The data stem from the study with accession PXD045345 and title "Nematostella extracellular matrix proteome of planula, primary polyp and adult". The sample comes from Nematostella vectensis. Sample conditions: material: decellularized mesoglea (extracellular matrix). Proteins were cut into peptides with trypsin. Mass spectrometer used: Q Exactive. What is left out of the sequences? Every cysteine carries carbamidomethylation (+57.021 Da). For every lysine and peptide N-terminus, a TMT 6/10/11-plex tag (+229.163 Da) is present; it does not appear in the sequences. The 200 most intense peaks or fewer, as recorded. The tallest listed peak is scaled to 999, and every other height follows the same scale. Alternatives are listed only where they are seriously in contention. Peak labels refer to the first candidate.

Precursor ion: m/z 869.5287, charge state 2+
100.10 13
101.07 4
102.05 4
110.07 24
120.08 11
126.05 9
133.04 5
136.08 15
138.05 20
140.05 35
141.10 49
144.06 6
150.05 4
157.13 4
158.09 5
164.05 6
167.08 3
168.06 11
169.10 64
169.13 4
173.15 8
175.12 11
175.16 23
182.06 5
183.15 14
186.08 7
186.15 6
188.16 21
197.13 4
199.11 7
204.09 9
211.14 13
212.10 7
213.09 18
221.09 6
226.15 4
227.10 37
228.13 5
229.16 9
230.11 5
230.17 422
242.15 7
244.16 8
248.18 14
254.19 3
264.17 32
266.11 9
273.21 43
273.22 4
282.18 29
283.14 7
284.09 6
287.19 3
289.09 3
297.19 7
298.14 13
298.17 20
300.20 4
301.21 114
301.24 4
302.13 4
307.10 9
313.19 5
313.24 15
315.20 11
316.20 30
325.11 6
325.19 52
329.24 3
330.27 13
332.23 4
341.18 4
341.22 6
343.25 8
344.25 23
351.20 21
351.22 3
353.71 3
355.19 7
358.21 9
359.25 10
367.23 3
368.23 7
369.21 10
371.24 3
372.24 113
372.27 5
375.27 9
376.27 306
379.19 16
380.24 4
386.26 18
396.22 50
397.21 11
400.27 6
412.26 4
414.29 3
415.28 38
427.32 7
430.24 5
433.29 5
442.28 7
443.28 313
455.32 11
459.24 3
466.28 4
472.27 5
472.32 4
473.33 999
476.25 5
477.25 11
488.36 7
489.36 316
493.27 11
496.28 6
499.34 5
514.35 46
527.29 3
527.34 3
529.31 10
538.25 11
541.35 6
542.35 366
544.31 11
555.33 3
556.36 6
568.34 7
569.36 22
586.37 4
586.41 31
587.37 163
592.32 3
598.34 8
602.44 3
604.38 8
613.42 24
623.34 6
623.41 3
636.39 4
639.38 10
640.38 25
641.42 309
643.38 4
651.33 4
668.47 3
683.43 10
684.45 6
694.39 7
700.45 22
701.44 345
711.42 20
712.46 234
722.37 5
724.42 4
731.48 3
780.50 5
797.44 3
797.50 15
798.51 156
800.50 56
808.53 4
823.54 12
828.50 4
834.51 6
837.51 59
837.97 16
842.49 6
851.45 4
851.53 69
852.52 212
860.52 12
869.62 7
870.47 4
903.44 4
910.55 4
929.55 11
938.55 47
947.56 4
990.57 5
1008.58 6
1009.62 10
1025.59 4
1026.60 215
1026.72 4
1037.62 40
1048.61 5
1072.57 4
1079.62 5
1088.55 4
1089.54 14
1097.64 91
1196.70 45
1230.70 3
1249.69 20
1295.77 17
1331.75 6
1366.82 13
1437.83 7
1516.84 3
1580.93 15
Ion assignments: 376.27 y1+ +K; 489.36 y2+ +I; 604.38 y3+ +D; 701.44 y4+ +P; 800.50 y5+ +V; 929.55 y6+ +E; 1026.60 y7+ +P; 1097.64 y8+ +A; 1196.70 y9+ +V; 1295.77 y10+ +V; 1366.82 y11+ +A; 301.21 b1+ +A; 372.24 b2+ +A; 443.28 b3+ +A; 542.35 b4+ +V; 641.42 b5+ +V; 712.46 b6+ +A; 938.55 b8+ +PE; 1037.62 b9+ +V; 1249.69 b11+ +PD; 359.25 y1-NH3+; 683.43 y4-H2O+; 1008.58 y7-H2O+; 1079.62 y8-H2O+; 639.38 y10-H2O++; 623.41 b5-H2O+; 273.21 a1+; 344.25 a2+; 415.28 a3+; 514.35 a4+; 613.42 a5+; 684.45 a6+; 910.55 a8+; 1009.62 a9+; 860.52 prec-H2O++; 141.10 internal-AP-CO; 169.10 internal-AP; 169.13 internal-VP-CO; 197.13 internal-VP; 199.11 internal-PE-CO; 213.09 internal-PD; 227.10 internal-PE; 242.15 internal-AAV; 298.14 internal-APE; 341.22 internal-AAVV; 367.23 internal-VVAP; 397.21 internal-VAPE; 538.25 internal-PEVPD; 651.33 internal-PEVPDI; 102.05 immonium E; 230.17 cleaved tag
Rank 1: AAAVVAPEVPDIK
Probability: 99%
Molecular formula: C74[13C]8H138N16[15N]2O22 | Calculated monoisotopic mass: 1737.0442 Da | Share of listed intensity explained: 57% | Backbone bonds with an ion: 12 of 12 | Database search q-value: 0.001 | Source protein: Small ribosomal subunit protein uS7 domain-containing protein (NEMVEDRAFT_v1g160743, A7RMZ3) | Species: Nematostella vectensis | Termini: one end was not made by the enzyme | Order taken from the database: none